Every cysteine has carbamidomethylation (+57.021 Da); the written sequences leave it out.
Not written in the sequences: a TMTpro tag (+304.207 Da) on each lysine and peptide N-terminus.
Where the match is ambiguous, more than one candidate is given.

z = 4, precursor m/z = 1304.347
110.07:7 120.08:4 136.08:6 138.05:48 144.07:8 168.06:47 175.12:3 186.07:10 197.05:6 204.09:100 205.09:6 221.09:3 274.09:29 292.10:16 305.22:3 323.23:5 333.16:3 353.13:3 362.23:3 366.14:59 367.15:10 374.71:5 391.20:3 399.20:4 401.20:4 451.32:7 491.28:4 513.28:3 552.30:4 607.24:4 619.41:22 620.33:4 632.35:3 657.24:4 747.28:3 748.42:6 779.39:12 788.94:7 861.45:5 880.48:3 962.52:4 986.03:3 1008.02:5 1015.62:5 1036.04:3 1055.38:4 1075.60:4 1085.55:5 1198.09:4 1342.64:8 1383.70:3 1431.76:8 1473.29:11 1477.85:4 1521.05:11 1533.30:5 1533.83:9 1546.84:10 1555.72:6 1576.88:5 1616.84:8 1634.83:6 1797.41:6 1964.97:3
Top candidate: no peptide assigned
Measured neutral mass: 5213.359 Da

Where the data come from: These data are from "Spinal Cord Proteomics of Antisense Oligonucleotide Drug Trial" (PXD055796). Organism of origin: Homo sapiens. Experimental condition: run type: fraction series; material: spinal cord tissue; extract: high-pH reversed-phase peptide fraction; fraction: 43. The proteins had been digested by trypsin. Setup: Orbitrap Astral, HCD.